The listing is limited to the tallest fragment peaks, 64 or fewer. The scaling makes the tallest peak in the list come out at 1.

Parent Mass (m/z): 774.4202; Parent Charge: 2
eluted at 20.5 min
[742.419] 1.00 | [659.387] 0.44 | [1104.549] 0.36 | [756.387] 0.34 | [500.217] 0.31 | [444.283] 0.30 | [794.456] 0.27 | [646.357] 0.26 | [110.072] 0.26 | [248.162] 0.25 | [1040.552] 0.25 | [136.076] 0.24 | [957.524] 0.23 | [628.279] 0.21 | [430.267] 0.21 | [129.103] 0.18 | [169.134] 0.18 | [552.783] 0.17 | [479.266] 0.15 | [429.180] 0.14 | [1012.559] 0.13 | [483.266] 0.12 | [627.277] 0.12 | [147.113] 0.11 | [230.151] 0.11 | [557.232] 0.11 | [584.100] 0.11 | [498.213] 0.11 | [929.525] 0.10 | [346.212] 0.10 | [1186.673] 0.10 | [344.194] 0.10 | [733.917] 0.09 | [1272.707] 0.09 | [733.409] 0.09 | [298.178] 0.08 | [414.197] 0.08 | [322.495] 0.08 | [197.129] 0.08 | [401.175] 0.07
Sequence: RPATASPLYM(+15.99)PVTK
Reliability: 0.90
PTMs: oxidation on M10; Formula: C69H114N18O20S; Monoisotopic mass: 1546.8177 Da; Bond coverage: 5 of 13; Precursor neutral mass: 1546.826 Da; Order not fixed by the main ion series: R1-L8, P11-V12
Fragment annotation: y1-H2O (129.103); immonium Y (136.076); y1 (147.113); y2-H2O (230.151); y2 (248.162); SPL internal (298.178); y4 (444.283); b9++ (479.266); b10++ (552.783); p-CH4SO++ (742.419); b8 (794.456); a9 (929.525); b9 (957.524); b10-CH4SO (1040.552); b10 (1104.549)

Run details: Organism of origin: Saccharomyces cerevisiae. Sample details: material: mitochondria; genotype: wild type; method: Orbitrap Exploris 480, DDA positive mode. The digestion used trypsin. Fragmentation = HCD.